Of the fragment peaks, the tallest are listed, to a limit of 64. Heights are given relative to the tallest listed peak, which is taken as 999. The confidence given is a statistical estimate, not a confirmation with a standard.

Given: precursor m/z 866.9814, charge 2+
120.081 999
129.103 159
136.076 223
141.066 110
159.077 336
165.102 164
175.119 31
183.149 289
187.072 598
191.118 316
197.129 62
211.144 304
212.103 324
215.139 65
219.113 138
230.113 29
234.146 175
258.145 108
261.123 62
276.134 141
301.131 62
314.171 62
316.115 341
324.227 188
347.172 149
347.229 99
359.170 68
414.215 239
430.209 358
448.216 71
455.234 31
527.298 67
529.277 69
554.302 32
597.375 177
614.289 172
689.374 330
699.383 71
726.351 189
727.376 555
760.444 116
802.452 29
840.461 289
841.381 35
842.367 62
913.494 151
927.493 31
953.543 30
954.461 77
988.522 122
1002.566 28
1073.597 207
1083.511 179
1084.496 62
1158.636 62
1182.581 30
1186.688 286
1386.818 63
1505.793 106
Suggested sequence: AFQTVLAEIYHIISK [99%]
Formula: C82H129N19O22
Error: -4.4 ppm
Share of listed intensity explained: 40%
Backbone bonds with an ion: 10 of 14
Peaks accounted for:
120.081 999 F immonium
129.103 159 y1-H2O
136.076 223 Y immonium
141.066 110 none
159.077 336 none
165.102 164 none
175.119 31 none
183.149 289 none
187.072 598 none
191.118 316 a2
197.129 62 none
211.144 304 none
212.103 324 none
215.139 65 none
219.113 138 b2
230.113 29 none
234.146 175 y2
258.145 108 none
261.123 62 none
276.134 141 none
301.131 62 none
314.171 62 internal LAE
316.115 341 none
324.227 188 none
347.172 149 b3
347.229 99 y3
359.170 68 none
414.215 239 internal IYH
430.209 358 b4-H2O
448.216 71 b4
455.234 31 none
527.298 67 internal IYHI
529.277 69 b5-H2O
554.302 32 none
597.375 177 y5
614.289 172 none
689.374 330 none
699.383 71 none
726.351 189 none
727.376 555 none
760.444 116 y6
802.452 29 none
840.461 289 none
841.381 35 none
842.367 62 none
913.494 151 none
927.493 31 none
953.543 30 none
954.461 77 none
988.522 122 none
1002.566 28 y8
1073.597 207 y9
1083.511 179 none
1084.496 62 none
1158.636 62 none
1182.581 30 none
1186.688 286 y10
1386.818 63 y12
1505.793 106 none

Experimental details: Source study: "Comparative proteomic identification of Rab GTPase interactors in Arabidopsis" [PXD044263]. Sample source (organism): Arabidopsis thaliana. The sample: strain: Col-0; material: roots; treatment: naphthyl acetic acid; dose: 5 µM; time: 3 days after treatment (17 days growth); medium: 0.3x Murashige and Skoog, 1% sucrose, liquid; extract: anti-GFP co-immunoprecipitation of crosslinked microsomes. The digest was prepared with trypsin. These spectra were measured on Q Exactive.